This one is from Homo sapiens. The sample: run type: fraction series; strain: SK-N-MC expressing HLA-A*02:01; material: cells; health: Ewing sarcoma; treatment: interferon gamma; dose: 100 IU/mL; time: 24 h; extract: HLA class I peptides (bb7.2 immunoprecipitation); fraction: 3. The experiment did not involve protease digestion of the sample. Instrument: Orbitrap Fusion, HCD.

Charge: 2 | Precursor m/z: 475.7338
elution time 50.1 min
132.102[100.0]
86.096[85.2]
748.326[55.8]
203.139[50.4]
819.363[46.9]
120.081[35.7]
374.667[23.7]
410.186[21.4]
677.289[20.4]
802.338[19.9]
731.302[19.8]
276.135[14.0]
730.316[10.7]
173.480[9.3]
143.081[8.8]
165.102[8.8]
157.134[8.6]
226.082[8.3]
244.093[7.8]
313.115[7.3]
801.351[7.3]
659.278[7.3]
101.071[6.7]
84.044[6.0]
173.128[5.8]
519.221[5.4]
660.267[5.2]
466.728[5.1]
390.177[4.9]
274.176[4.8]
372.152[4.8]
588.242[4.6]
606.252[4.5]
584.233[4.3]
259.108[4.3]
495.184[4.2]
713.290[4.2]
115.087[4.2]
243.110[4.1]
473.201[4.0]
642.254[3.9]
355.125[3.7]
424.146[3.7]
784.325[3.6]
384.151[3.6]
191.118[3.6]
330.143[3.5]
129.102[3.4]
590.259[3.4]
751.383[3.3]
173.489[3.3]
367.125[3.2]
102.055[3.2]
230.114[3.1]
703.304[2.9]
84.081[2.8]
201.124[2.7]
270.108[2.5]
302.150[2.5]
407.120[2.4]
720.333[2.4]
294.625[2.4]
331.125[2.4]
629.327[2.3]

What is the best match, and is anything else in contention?
FQNESAAAL
Estimated probability: 99%

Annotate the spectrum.
E-H2O immonium: 84.044
L/I immonium: 86.096
Q immonium: 101.071
E immonium: 102.055
int AA-CO: 115.087
F immonium: 120.081
y(1): 132.102
int AA: 143.081
y(2): 203.139
int NE-H2O: 226.082
int SAA: 230.114
int QN: 243.110
int NE: 244.093
b(2)-NH3: 259.108
y(3): 274.176
b(2): 276.135
int NES-H2O: 313.115
int NES: 331.125
int QNE: 372.152
b(3): 390.177
precursor-H2O 2+: 466.728
b(4): 519.221
b(5)-H2O: 588.242
b(5): 606.252
b(6)-H2O: 659.278
b(6)-NH3: 660.267
b(6): 677.289
a(7): 720.333
b(7)-H2O: 730.316
b(7)-NH3: 731.302
b(7): 748.326
b(8)-H2O: 801.351
b(8)-NH3: 802.338
b(8): 819.363

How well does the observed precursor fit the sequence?
Computed m/z 475.7325, giving +2.7 ppm error.

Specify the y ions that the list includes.
y1, y2 and y3.

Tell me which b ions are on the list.
b2, b3, b4, b5, b6, b7 and b8.